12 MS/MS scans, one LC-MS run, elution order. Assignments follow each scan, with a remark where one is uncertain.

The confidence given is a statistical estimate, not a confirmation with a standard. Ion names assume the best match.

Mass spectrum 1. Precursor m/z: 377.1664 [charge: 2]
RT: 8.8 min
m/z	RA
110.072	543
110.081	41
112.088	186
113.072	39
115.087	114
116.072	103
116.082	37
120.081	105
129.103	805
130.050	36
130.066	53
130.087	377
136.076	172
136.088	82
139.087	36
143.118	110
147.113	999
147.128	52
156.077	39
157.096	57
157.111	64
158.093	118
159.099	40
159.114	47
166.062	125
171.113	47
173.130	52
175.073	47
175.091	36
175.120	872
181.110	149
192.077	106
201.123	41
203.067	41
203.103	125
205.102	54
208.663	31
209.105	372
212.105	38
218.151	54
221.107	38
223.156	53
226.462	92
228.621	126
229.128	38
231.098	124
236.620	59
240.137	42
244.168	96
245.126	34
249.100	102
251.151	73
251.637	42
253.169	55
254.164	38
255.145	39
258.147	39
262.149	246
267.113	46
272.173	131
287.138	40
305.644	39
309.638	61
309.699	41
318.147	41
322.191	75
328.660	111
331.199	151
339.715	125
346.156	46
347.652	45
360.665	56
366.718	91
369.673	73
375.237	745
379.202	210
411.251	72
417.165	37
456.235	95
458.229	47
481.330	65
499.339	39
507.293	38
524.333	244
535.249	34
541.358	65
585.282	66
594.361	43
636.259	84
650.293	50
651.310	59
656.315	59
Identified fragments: none
Call: unidentified
Neutral mass: 752.318 Da

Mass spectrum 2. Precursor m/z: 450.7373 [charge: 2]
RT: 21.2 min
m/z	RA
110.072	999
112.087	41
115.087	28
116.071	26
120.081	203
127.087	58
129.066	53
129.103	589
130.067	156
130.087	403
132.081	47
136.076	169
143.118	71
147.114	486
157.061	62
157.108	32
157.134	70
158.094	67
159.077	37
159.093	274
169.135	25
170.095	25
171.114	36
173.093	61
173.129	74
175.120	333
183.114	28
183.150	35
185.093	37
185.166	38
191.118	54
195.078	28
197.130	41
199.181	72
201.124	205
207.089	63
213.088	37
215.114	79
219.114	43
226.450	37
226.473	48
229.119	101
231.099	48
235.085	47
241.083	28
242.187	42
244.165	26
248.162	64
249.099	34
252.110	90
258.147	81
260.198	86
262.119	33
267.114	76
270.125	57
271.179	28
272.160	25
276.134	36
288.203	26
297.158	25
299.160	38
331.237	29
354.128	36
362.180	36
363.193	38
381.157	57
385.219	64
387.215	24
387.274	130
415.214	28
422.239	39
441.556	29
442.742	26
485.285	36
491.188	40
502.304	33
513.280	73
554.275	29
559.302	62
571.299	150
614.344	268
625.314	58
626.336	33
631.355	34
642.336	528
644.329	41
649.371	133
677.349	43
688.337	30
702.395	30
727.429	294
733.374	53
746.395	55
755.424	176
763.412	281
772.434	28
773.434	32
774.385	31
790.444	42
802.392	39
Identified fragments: y1 175.120; y2 288.203; y3 387.274; y4 502.304; y5 649.371; y6 763.412; b2 252.110; y1-H2O 157.108; y1-NH3 158.094; y2-NH3 271.179; y5-H2O 631.355; y6-NH3 746.395; b2-NH3 235.085; imm(H) 110.072; imm(R-NH3) 112.087; imm(F) 120.081
Call: HNFDVLR
Confidence: probable
Other possibilities: none
Molecular formula: C40H61N13O11
Monoisotopic mass: 899.4613 Da
Explained intensity: 27%
Neutral mass: 899.460 Da

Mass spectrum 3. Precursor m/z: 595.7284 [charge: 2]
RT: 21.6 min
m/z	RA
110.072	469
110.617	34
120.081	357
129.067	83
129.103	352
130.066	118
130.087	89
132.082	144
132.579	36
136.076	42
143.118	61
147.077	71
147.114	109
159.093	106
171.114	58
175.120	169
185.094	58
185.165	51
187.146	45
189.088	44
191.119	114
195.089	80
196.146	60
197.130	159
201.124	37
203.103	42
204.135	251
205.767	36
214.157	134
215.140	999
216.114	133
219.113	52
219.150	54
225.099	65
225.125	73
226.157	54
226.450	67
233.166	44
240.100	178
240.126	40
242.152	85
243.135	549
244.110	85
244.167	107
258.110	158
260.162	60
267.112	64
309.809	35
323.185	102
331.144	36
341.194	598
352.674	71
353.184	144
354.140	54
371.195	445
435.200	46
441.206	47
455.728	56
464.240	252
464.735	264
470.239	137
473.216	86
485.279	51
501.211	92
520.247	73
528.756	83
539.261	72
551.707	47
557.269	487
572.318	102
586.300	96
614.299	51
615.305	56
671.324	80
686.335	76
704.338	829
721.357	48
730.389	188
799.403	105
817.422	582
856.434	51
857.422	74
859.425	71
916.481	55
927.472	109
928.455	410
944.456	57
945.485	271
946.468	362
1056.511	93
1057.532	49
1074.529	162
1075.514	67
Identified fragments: none
Call: none found
Neutral mass: 1189.442 Da
A peptide near this m/z would explain some peaks: LEQLFSEHGK, charge 2, m/z 594.30; its peaks: y1 147.114; y2 204.135; b2 243.135; y3 341.194; b3 371.195; y4 470.239; y5 557.269; y6 704.338; y7 817.422; y8 945.485; y9 1074.529

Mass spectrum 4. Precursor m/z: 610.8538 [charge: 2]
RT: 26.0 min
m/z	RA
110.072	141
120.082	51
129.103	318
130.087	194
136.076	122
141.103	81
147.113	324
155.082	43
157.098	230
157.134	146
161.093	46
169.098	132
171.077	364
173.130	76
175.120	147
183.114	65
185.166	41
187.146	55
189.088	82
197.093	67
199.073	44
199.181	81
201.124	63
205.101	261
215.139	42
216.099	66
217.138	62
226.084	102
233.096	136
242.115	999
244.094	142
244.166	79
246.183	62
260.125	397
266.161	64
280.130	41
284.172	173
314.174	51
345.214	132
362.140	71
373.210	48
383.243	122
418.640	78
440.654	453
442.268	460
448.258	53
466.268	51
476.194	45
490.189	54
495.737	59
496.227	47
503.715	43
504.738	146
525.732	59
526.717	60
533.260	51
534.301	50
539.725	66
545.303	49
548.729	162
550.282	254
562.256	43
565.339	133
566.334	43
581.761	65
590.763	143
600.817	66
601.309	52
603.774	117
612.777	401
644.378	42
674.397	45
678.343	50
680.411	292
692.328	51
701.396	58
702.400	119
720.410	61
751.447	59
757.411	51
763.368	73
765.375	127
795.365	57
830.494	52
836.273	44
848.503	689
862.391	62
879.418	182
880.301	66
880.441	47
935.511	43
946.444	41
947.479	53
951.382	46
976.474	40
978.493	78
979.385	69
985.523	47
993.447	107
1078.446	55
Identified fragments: none
Call: none found
Neutral mass: 1219.693 Da

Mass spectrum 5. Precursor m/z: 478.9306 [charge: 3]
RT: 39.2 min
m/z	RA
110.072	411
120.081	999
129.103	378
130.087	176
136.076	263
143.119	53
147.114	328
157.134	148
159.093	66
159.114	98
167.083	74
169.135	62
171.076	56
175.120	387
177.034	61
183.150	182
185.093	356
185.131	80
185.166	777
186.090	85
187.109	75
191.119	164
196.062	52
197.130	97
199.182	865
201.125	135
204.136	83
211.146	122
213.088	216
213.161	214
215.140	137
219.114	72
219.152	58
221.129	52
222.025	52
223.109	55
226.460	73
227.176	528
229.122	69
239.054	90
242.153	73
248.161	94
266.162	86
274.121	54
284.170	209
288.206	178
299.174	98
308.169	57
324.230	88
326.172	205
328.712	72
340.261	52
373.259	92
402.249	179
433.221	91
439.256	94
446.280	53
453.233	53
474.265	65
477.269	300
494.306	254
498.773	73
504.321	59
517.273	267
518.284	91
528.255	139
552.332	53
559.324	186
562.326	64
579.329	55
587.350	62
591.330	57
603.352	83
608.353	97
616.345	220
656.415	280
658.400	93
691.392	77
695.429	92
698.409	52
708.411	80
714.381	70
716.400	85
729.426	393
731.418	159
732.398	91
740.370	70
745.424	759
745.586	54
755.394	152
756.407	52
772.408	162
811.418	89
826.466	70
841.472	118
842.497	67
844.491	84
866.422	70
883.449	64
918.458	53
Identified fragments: none
Call: not identified
Neutral mass: 1433.770 Da

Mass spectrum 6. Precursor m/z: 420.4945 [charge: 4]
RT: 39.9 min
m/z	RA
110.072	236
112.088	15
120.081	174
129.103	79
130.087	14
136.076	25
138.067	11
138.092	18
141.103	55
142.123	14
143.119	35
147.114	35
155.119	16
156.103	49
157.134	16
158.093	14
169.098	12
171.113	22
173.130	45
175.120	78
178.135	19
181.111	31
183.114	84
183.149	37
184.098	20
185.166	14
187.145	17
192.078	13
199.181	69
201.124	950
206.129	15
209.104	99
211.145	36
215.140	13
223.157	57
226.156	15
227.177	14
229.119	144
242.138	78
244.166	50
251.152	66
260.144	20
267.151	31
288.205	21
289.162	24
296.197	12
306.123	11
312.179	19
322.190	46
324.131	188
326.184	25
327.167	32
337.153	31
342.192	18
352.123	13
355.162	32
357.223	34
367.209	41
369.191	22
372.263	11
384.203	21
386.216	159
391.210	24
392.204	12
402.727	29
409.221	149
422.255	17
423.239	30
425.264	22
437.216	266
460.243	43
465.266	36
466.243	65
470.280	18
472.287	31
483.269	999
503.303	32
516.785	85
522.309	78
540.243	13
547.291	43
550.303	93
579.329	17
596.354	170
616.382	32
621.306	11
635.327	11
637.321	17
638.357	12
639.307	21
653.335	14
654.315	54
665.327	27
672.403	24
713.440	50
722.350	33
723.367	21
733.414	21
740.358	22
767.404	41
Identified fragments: y1 147.114; y2 244.166; y3 372.263; y4 503.303; y5 616.382; y6 713.440; y6++ 357.223; b2 215.140; b6 653.335; b6++ 327.167; y1-H2O 129.103; y1-NH3 130.087; y2-H2O 226.156; b3-H2O 296.197; b6-H2O 635.327; a2 187.145; imm(H) 110.072
Call: LTVDHSLSIPLMKPK
Confidence: probable
Other possibilities: none
Molecular formula: C76H131N19O21S
Monoisotopic mass: 1677.9488 Da
Explained intensity: 11%
Neutral mass: 1677.949 Da
Probably co-isolated: DLLDAHIPPGGR, charge 3, m/z 420.89; its peaks: y1 175.120; b2 229.119; y3 289.162; y4 386.216; y5 483.269; y6 596.354; b6 665.327; y7 733.414

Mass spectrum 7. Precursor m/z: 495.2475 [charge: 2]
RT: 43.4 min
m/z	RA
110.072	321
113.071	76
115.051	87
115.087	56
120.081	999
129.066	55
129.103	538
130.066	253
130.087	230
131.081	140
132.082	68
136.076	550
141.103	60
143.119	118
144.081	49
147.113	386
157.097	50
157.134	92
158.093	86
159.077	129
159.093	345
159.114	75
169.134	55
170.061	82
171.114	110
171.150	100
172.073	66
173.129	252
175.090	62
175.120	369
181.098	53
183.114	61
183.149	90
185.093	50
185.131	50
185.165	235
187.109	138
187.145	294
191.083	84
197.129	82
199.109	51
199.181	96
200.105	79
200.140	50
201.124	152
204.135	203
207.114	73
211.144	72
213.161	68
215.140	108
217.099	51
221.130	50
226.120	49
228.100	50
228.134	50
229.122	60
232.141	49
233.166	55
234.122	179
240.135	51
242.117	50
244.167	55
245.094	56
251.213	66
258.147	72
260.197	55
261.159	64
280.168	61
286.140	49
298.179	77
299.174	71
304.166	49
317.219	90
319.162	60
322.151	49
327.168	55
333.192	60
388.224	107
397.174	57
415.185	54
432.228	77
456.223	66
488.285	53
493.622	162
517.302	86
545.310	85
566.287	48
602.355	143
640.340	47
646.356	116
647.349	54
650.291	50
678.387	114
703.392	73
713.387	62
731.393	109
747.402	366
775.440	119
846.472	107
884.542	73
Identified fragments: none
Call: unknown
Neutral mass: 988.480 Da

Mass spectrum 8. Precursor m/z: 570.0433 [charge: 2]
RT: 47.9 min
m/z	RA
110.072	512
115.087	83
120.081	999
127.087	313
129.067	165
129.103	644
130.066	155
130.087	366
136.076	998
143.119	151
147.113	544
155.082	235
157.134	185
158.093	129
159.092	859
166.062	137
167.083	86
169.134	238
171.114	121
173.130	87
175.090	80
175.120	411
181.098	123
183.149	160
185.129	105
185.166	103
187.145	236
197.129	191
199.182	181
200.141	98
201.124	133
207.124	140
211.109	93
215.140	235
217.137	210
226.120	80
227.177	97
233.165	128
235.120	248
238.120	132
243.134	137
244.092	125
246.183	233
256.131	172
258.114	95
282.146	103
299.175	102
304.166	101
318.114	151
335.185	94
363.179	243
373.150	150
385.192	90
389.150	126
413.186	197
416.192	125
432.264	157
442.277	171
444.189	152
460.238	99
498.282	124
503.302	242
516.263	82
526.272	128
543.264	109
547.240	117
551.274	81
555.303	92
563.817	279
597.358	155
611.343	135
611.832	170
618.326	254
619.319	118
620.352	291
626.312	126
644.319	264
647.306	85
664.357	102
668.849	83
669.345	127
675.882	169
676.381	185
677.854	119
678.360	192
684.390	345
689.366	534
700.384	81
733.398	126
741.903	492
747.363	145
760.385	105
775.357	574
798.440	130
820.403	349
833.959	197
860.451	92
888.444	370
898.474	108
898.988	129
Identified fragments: none
Call: no confident match
Neutral mass: 1138.072 Da

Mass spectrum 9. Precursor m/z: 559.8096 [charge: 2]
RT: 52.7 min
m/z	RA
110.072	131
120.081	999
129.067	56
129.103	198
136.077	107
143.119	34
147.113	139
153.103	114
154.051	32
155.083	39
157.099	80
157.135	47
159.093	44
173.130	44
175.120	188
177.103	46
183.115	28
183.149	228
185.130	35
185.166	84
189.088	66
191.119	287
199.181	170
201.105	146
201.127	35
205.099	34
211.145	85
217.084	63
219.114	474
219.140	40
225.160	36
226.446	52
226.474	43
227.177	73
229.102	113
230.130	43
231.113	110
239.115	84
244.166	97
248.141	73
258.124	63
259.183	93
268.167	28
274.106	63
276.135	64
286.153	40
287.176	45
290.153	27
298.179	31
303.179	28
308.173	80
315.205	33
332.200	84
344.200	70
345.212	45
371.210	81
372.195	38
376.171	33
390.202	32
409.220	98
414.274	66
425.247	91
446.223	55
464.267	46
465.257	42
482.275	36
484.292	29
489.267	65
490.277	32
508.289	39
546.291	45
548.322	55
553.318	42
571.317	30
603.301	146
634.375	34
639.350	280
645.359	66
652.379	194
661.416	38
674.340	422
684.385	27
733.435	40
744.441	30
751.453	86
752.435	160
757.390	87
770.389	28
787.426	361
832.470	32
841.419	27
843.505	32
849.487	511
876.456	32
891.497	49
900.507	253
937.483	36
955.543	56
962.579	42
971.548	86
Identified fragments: y1 175.120; y2 303.179; y4 603.301; y5 674.340; y6 787.426; y7 900.507; y8 971.548; b2 219.114; b3 332.200; y2-NH3 286.153; y6-NH3 770.389; b2-H2O 201.105; a2 191.119; imm(F) 120.081; imm(W) 159.093
Call: FALLANWQR
Confidence: secure
Other possibilities: none
Molecular formula: C53H79N15O12
Monoisotopic mass: 1117.6033 Da
Explained intensity: 37%
Neutral mass: 1117.605 Da
Probably co-isolated: QFLLSEGFVGIHTPK, charge 3, m/z 558.31; its peaks: y1 147.113; y2 244.166; b2 276.135; y3 345.212; y4 482.275; y6 652.379; y7 751.453; y9 955.543

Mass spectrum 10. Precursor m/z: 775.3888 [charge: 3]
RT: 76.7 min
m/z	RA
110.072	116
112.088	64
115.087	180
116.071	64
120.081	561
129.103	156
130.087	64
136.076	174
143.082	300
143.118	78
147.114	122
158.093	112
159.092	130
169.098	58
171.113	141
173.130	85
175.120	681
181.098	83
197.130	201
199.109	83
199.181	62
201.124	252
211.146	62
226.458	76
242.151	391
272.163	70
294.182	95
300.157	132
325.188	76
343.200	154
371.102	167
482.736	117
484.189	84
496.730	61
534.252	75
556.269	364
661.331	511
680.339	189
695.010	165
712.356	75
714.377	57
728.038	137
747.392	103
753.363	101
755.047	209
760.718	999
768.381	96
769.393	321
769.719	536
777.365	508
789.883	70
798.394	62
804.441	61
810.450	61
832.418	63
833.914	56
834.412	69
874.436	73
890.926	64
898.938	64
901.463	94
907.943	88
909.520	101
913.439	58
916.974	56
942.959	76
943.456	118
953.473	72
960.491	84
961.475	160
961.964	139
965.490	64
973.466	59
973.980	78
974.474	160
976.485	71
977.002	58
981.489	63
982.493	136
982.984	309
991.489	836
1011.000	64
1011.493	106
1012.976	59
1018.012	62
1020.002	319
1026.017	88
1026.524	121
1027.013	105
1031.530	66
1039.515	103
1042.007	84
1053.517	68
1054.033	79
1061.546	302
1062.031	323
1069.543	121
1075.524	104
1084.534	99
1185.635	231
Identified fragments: none
Call: not identified
Neutral mass: 2323.145 Da

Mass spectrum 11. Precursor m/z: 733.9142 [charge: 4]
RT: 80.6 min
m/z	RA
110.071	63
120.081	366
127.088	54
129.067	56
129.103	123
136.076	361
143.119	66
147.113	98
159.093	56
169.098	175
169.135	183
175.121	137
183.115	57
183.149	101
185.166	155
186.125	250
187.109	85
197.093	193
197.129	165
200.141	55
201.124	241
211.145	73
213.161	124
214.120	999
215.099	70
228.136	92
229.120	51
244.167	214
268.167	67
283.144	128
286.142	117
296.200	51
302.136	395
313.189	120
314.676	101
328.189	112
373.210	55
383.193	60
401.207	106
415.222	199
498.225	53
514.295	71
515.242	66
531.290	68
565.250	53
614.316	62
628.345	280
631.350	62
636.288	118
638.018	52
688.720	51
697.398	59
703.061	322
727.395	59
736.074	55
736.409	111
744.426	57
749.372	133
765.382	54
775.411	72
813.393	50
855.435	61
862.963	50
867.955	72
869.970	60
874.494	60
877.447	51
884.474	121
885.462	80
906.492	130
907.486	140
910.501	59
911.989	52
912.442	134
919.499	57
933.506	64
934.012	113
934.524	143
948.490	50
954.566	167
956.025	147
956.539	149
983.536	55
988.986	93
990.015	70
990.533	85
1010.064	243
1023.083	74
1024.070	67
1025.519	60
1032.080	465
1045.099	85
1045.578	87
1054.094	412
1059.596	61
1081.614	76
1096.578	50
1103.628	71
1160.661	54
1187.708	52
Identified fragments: none
Call: unidentified
Neutral mass: 2931.628 Da

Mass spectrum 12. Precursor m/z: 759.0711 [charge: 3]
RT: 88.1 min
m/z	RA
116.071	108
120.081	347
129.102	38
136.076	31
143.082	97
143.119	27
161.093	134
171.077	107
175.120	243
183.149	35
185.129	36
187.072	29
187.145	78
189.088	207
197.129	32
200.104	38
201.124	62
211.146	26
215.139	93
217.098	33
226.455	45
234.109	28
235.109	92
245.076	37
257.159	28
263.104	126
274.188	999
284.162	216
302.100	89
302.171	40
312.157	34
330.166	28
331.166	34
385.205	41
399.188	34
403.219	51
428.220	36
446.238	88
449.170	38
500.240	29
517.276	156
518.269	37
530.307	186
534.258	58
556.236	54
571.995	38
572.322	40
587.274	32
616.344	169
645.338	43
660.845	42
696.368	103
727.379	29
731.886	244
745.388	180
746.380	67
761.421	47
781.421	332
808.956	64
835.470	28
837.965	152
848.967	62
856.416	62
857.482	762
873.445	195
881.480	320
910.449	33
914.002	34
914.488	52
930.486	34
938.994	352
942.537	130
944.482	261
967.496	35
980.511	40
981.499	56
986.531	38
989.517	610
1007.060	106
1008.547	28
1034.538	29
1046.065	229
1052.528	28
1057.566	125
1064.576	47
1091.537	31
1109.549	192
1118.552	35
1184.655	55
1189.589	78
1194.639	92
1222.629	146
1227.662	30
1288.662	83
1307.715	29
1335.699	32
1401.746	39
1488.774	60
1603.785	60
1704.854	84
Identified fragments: none
Call: not identified
Neutral mass: 2274.191 Da

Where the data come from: Proteins were cut into peptides with trypsin. For these spectra the fragmentation method was HCD.